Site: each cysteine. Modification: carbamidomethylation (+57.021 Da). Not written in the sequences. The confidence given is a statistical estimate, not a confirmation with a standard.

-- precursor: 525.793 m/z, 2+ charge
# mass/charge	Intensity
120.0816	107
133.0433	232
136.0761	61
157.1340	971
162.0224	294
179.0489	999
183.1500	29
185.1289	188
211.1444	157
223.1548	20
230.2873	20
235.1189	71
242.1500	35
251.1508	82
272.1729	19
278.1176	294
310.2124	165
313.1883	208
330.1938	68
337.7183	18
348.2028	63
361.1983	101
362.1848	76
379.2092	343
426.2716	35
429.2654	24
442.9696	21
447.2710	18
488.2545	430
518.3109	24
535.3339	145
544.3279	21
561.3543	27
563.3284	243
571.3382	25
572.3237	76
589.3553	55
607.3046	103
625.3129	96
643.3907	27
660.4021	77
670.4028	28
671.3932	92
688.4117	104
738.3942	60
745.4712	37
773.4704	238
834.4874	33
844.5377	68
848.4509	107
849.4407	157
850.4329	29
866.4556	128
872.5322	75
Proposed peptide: AIQLHPLVC
Confidence: almost certain, 99%
Modified residues: only the fixed ones | Molecular formula: C47H79N13O12S | Backbone bonds with an ion: 6 of 8 | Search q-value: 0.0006 | Protein: DNA-directed RNA polymerase subunit beta' (rpoC, Q57CP9) | Location: 448-456 | Protein's organism: Brucella abortus | Observed mass: 1049.571 Da | Peptide ends: one end was not made by the enzyme | Residues whose order the peaks leave open: A1-I2, P6-L7
Interpreted peaks:
mz,ion
179.0489,y1
157.1340,a2
488.2545,y4
379.2092,internal QLH
278.1176,y2
563.3284,b5
773.4704,b7
133.0433,Imm-C(cam)
313.1883,b3
185.1289,b2
310.2124,internal PLV
211.1444,internal PL
535.3339,a5
866.4556,y7
625.3129,y5
251.1508,internal LH
872.5322,b8
235.1189,internal HP
844.5377,a8
348.2028,internal LHP
738.3942,y6
745.4712,a7
242.1500,internal IQ
426.2716,b4
183.1500,internal PL-28
223.1548,internal LH-28
447.2710,internal HPLV

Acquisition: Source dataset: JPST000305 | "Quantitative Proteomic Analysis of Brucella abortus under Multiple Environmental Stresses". The sample under study is from Brucella abortus. Enzyme used for proteolysis: trypsin. The spectra were recorded on Q Exactive.